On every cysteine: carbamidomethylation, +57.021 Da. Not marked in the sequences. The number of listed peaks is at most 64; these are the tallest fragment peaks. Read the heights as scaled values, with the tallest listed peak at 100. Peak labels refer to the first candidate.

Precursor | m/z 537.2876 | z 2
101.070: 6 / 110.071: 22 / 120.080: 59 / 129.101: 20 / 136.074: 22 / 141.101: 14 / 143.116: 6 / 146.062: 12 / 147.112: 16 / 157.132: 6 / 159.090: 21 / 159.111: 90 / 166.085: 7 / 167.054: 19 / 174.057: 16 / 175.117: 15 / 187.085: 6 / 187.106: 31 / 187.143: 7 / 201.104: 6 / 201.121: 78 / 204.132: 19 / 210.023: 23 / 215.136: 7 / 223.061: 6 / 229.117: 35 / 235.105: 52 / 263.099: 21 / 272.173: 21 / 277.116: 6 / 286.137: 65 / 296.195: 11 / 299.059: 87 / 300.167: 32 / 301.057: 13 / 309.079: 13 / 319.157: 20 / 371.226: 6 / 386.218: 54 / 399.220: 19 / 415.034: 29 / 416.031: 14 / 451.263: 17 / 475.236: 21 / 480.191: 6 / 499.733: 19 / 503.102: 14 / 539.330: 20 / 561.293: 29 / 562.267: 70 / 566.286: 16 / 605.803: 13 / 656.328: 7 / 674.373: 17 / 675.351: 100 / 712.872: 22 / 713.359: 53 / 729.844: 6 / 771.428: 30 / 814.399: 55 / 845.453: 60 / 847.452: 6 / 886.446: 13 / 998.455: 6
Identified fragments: 175.117 = y1 +R | 475.236 = y4 +GWG | 562.267 = y5 +S | 675.351 = y6 +I | 845.453 = y8 +GL | 229.117 = b2 +DL | 286.137 = b3 +G | 399.220 = b4 +L | 201.121 = a2 | 371.226 = a4 | 159.090 = immonium W
Proposed sequence: DLGLISGWGR (confidence 0.99)
Elemental formula: C48H76N14O14 | Calculated monoisotopic mass: 1072.5665 Da | Backbone bonds with an ion: 6 of 9 | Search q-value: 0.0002 | From protein: Complement C1s subcomponent (C1S, P09871) | Location: 563-572 | Species: Homo sapiens | Termini: one end was not made by the enzyme

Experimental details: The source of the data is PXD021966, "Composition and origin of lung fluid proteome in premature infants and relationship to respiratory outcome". organism=Homo sapiens. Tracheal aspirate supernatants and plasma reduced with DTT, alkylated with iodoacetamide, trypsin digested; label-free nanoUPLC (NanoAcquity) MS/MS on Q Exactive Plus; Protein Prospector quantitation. Sample details: material: tracheal aspirate; clinical group: intubated premature infant with lung injury. Cleaved with trypsin. The method of fragmentation was HCD.